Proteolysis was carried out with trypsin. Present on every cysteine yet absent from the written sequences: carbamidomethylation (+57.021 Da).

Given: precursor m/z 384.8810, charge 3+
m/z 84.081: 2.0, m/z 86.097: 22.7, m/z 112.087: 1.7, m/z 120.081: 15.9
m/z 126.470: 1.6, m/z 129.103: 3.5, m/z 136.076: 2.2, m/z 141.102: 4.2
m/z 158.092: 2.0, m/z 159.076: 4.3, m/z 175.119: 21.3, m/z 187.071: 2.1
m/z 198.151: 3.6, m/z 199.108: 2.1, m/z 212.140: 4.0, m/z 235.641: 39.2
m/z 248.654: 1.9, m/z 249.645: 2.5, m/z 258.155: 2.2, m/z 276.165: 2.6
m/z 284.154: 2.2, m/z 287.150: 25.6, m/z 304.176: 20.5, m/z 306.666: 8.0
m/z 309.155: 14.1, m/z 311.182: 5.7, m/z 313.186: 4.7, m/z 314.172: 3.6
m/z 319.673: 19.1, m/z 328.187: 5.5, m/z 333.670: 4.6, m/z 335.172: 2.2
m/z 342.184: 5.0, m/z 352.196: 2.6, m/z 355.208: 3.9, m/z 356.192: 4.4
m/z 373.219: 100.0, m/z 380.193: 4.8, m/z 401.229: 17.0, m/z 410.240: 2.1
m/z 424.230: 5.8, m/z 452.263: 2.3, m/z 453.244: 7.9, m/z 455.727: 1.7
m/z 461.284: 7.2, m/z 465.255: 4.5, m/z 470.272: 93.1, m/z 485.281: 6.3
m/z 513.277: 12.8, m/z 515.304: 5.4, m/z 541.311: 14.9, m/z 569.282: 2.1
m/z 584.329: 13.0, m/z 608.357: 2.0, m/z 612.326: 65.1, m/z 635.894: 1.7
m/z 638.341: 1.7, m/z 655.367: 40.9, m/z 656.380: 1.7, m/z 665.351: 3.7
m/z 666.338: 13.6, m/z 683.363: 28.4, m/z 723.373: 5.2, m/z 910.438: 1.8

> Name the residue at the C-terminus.
Arginine, R.

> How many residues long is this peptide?
A total of 10 residues.

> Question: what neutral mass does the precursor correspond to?
1151.621 Da [(m/z − 1.00728) × 3].

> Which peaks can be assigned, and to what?
175.119 = y1 +R | 276.165 = y2 +T | 373.219 = y3 +P | 470.272 = y4 +P | 235.641 = y4^2 | 541.311 = y5 +A | 304.176 = b2 +FR | 401.229 = b3 +P | 249.645 = b4^2 +P | 612.326 = b5 +N | 306.666 = b5^2 | 683.363 = b6 +A | 342.184 = b6^2 | 158.092 = y1-17 | 258.155 = y2-18 | 355.208 = y3-18 | 356.192 = y3-17 | 452.263 = y4-18 | 453.244 = y4-17 | 287.150 = b2-17 | 665.351 = b6-18 | 666.338 = b6-17 | 333.670 = b6-17^2 | 584.329 = a5 | 655.367 = a6 | 199.108 = int. PT | 309.155 = int. PPN | 380.193 = int. PPNA | 465.255 = int. RPPN | 112.087 = immonium R-17 | 120.081 = immonium F

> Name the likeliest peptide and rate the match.
FRPPNAPPTR (confidence 0.99)

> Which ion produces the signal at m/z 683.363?
The peak at m/z 683.363 comes from b6, that is, the first 6 residues (FRPPNA), charge 1+.

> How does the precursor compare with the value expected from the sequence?
A theoretical m/z of 384.8806 puts the error at +1.0 ppm.

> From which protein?
Conidiophore development protein hymA (SMACR_07811, A0A8S8ZM42), residues 105 to 114.